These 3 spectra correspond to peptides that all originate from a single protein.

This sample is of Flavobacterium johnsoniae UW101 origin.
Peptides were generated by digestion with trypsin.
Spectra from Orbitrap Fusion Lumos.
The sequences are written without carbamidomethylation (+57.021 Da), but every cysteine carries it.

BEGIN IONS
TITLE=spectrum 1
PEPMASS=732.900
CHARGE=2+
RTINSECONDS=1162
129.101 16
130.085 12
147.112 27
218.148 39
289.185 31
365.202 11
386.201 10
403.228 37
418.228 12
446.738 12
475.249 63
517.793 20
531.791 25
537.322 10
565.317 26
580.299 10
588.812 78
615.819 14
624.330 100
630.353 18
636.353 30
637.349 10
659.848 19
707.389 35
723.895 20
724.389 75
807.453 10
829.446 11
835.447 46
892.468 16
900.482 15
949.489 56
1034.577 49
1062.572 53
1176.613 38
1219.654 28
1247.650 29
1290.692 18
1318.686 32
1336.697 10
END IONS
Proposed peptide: RAHSIAAQGGINAAK 0.99
Labelled peaks: 147.112 is y(1), 218.148 is y(2), 289.185 is y(3), 403.228 is y(4), 630.353 is y(7), 829.446 is y(9), 900.482 is y(10), 365.202 is b(3), 565.317 is b(5), 636.353 is b(6), 707.389 is b(7), 835.447 is b(8), 418.228 is b(8)^2, 892.468 is b(9), 446.738 is b(9)^2, 949.489 is b(10), 475.249 is b(10)^2, 1062.572 is b(11), 531.791 is b(11)^2, 1176.613 is b(12), 588.812 is b(12)^2, 1247.650 is b(13), 624.330 is b(13)^2, 1318.686 is b(14), 659.848 is b(14)^2, 129.101 is y(1)-18, 130.085 is y(1)-17, 386.201 is y(4)-17, 1219.654 is y(13)-18, 1290.692 is y(14)-18, 580.299 is b(12)-17^2, 615.819 is b(13)-17^2, 537.322 is a(5), 807.453 is a(8), 1034.577 is a(11), 723.895 is p-18^2, 724.389 is p-17^2

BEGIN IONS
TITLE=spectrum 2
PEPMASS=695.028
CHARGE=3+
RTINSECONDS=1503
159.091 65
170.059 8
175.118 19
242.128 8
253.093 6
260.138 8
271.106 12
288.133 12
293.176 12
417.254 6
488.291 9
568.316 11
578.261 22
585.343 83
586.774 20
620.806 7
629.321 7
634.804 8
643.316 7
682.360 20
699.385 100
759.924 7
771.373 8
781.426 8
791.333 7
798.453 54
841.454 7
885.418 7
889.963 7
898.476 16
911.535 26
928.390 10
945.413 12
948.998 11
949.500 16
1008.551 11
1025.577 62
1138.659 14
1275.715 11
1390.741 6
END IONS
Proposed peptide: WTNYKDHINLVNPANKR 0.99
Labelled peaks: 175.118 is y(1), 417.254 is y(3), 488.291 is y(4), 585.343 is y(5), 293.176 is y(5)^2, 699.385 is y(6), 798.453 is y(7), 911.535 is y(8), 1025.577 is y(9), 1138.659 is y(10), 1275.715 is y(11), 1390.741 is y(12), 759.924 is y(13)^2, 841.454 is y(14)^2, 898.476 is y(15)^2, 948.998 is y(16)^2, 288.133 is b(2), 945.413 is b(7), 586.774 is b(9)^2, 643.316 is b(10)^2, 568.316 is y(5)-17, 682.360 is y(6)-17, 781.426 is y(7)-17, 1008.551 is y(9)-17, 889.963 is y(15)-17^2, 791.333 is b(6)-17, 928.390 is b(7)-17, 578.261 is b(9)-17^2, 634.804 is b(10)-17^2, 260.138 is a(2), 253.093 is internal DH, 159.091 is imm(W), 949.500 is y(16)^2 M+1

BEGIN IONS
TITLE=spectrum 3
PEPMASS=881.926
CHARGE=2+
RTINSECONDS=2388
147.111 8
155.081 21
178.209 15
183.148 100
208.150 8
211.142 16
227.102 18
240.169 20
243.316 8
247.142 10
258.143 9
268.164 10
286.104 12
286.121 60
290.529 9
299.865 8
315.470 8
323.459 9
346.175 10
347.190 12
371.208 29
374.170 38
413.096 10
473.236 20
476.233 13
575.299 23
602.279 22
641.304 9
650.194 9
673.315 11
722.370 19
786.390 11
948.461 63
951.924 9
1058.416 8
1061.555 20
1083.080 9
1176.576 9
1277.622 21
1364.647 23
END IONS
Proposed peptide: MGPISTDLPEFVEAEK 0.99
Labelled peaks: 147.111 is y(1), 347.190 is y(3), 476.233 is y(4), 575.299 is y(5), 722.370 is y(6), 948.461 is y(8), 1061.555 is y(9), 1176.576 is y(10), 1277.622 is y(11), 1364.647 is y(12), 286.121 is b(3), 258.143 is y(2)-18, 268.164 is internal GPI, 374.170 is internal PEF, 473.236 is internal PEFV, 602.279 is internal PEFVE, 673.315 is internal PEFVEA

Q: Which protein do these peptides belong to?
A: succinate dehydrogenase (Fjoh_0676, A5FM52).

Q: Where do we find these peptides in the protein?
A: WTNYKDHINLVNPANKR (16-32), RAHSIAAQGGINAAK (70-84), MGPISTDLPEFVEAEK (494-509).

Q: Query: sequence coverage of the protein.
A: They account for 48 of the protein's 666 residues (7%).